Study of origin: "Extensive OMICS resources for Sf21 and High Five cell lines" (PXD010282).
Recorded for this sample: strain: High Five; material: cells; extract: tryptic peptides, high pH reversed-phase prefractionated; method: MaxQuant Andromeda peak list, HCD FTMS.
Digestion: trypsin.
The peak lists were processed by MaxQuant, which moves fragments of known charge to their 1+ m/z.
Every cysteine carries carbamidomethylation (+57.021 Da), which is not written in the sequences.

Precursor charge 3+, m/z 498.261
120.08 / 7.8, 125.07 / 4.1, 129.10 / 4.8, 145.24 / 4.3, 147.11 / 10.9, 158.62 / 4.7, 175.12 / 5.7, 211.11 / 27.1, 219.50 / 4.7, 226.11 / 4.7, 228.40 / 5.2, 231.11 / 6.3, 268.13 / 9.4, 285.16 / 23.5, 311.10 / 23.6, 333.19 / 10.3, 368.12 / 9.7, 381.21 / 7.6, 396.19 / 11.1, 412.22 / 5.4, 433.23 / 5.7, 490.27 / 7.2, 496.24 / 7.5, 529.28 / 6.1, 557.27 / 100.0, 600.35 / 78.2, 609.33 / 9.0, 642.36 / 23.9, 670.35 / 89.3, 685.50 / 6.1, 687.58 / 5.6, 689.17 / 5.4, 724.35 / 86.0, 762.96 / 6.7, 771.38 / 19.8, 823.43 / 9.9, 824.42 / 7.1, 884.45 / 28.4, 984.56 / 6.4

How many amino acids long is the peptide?
Its length is 13 residues.

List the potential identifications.
RPSSELVDLDSFK (confident, 99%)

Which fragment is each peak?
immonium F (120.08), y1-H2O (129.10), y1 (147.11), y3 (381.21), b9-H2O++ (490.27), y4 (496.24), b5 (557.27), y5 (609.33), a6 (642.36), b6 (670.35), y6 (724.35), y7 (823.43), b8 (884.45)

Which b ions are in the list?
b5, b6 and b8.

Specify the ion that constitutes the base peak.
m/z 557.27: b5, the first 5 residues (RPSSE), charge 1+.

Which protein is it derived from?
SFRICE_004001 (SFRICE_004001, A0A2H1V4E2, Spodoptera frugiperda), residues 403 to 415; it is shared, with other genes numbering 2.

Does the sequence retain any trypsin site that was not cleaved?
There are none.